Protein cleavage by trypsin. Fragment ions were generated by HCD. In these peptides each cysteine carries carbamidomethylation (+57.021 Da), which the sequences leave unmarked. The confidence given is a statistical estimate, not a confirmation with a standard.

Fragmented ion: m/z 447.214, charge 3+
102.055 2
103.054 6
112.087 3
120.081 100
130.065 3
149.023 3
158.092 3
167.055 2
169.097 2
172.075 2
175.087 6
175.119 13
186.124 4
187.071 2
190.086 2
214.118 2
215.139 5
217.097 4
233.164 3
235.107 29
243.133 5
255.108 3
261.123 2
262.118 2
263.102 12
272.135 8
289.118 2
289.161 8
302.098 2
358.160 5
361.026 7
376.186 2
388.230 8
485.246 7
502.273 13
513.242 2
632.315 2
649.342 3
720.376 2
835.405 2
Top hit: DFLEDAFNVNR (99%)
Mods: none
Chemical formula: C59H86N16O20
Monoisotopic mass: 1338.6204 Da
Cleavages seen: 9 of 10
Neutral mass: 1338.620 Da
Ions assigned: 120.081 imm F; 235.107 a2+; 175.119 y1+; 502.273 y4+; 263.102 b2+; 272.135 y2-NH3+; 289.161 y2+; 388.230 y3+; 485.246 y4-NH3+; 215.139 int. LE-CO; 243.133 int. LE; 358.160 int. LED; 186.124 int. NV-CO; 158.092 y1-NH3+; 112.087 imm R-NH3; 649.342 y5+; 102.055 imm E; 262.118 int. FN; 214.118 int. NV; 720.376 y6+; 632.315 y5-NH3+; 376.186 b3+; 835.405 y7+; 187.071 int. DA